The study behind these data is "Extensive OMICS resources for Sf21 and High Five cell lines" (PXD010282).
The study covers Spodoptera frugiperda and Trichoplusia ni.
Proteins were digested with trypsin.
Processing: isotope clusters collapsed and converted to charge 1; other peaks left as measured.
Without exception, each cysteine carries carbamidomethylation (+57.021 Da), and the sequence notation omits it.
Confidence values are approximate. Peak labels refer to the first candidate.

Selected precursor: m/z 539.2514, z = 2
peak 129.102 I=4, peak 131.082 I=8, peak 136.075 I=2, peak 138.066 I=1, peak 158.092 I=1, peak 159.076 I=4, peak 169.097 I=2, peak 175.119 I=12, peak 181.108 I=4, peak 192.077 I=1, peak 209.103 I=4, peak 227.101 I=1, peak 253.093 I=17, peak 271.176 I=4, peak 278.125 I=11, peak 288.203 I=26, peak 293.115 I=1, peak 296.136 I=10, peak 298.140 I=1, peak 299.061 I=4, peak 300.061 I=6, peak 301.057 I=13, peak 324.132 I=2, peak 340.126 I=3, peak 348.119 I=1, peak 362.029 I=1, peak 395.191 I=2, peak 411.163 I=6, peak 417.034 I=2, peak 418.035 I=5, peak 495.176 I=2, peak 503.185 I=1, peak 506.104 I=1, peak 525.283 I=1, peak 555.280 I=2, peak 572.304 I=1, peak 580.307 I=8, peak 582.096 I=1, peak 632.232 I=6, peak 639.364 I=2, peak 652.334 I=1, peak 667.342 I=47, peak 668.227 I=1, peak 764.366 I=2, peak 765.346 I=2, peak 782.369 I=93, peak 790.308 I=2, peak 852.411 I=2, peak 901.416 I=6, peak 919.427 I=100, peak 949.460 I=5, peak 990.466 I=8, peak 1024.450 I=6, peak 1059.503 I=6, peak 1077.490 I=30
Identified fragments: 919.427: y7, 782.369: y6, 667.342: y5, 288.203: y2, 253.093: HD internal, 175.119: y1, 278.125: b3-H2O, 296.136: b3, 580.307: y4, 990.466: y8, 131.082: a2, 901.416: y7-H2O, 411.163: b4, 271.176: y2-NH3, 181.108: AH-CO internal, 209.103: AH internal, 159.076: b2, 340.126: HDS internal, 764.366: y6-H2O, 765.346: y6-NH3, 324.132: AHD internal, 790.308: b7, 495.176: DSYE internal, 136.075: Y immonium, 293.115: YE internal, 158.092: y1-NH3
Rank 1: SAHDSYELR (confident, 99%)
PTMs: none
Theoretical neutral mass: 1076.4887 Da
Error: -0.4 ppm
Matched intensity: 77%
Bonds covered: 7 of 8
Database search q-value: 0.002
Neutral mass: 1076.488 Da
Order taken from the database: Y6-E7